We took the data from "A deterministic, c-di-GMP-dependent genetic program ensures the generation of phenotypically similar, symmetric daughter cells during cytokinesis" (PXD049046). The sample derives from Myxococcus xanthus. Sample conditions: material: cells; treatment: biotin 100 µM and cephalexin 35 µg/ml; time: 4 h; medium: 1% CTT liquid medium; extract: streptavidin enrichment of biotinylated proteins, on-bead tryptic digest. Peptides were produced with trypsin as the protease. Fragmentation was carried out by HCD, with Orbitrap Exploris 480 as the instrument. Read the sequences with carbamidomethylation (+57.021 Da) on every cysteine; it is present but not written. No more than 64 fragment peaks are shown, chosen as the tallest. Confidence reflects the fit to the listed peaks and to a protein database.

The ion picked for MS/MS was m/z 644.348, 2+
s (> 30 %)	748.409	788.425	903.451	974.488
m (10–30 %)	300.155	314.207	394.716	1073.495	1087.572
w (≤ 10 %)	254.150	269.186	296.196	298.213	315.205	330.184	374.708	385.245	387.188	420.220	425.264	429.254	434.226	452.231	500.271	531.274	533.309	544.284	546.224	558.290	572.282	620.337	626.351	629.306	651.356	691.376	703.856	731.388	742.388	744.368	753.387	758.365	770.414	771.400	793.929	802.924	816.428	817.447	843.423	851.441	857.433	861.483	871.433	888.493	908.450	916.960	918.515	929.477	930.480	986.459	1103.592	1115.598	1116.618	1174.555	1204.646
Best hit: SLLADPASLGTSR [99%]
Bond coverage: 8 of 12 | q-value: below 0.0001 | Source protein: Polyketide synthase type I (MXAN_3462, Q1D6R4) | Residues: 173-185 | Observed mass: 1286.681 Da | Order not fixed by the main ion series: S1-L2, G10-R13
What each peak is:
296.196 → b3-H2O
298.213 → internal-LLA
300.155 → internal-LAD
314.207 → b3
385.245 → b4
394.716 → y8++
420.220 → y4
452.231 → y9++
500.271 → b5
533.309 → y5
620.337 → y6
691.376 → y7
770.414 → y8-H2O
771.400 → y8-NH3
788.425 → y8
903.451 → y9
974.488 → y10
1087.572 → y11
Probably co-isolated: VMVVVSDTGQGIPPEHLR/3 at m/z 645.34, with b3 330.184, y3 425.264, b4 429.254, y5 651.356, y6 748.409, y8 918.515, y10 1103.592, y11 1204.646